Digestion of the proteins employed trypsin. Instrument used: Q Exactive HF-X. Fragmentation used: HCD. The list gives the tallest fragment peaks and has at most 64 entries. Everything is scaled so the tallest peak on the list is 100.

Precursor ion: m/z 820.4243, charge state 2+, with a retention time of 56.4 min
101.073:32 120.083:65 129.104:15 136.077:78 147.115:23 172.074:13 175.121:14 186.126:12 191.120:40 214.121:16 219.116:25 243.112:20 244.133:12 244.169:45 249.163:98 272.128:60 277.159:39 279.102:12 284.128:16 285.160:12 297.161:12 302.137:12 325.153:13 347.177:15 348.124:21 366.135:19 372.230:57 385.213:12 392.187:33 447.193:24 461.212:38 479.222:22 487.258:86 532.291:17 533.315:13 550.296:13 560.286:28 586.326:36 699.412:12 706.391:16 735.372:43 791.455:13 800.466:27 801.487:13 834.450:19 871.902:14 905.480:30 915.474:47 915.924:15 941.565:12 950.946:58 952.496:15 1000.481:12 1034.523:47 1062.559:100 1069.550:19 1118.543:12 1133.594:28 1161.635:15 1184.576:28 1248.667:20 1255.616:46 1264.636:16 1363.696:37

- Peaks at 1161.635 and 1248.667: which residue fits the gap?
  Taking the difference yields 87.032, in agreement with serine (S), residue mass 87.032.

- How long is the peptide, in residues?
  It contains 15 residues.

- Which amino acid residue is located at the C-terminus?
  Lysine, i.e. K.

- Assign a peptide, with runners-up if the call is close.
  IYDSVFDTLVN(deam)GAPK (near certain)

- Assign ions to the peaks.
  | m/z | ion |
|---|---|
| 1062.559 | y10 |
| 249.163 | a2 |
| 487.258 | y5 |
| 136.077 | Imm-Y |
| 120.083 | Imm-F |
| 272.128 | internal VN(deam)G |
| 372.230 | y4 |
| 244.169 | y2 |
| 277.159 | b2 |
| 461.212 | b4-18 |
| 1363.696 | y13 |
| 586.326 | y6 |
| 392.187 | b3 |
| 560.286 | b5-18 |
| 800.466 | y8 |
| 147.115 | y1 |
| 479.222 | b4 |
| 348.124 | internal YDS-18 |
| 1248.667 | y12 |
| 366.135 | internal YDS |
| 284.128 | internal DSV-18 |
| 129.104 | y1-18 |
| 1161.635 | y11 |
| 699.412 | y7 |
| 302.137 | internal DSV |
| 279.102 | internal YD |
| 385.213 | internal LVN(deam)G |

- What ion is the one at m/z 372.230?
  The m/z 372.230 peak is y4, meaning the last 4 residues (GAPK), charge 1+.

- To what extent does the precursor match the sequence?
  Error +12.2 ppm vs. calculated m/z 820.4143.

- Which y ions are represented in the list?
  y1, y2, y4, y5, y6, y7, y8, y10, y11, y12 and y13.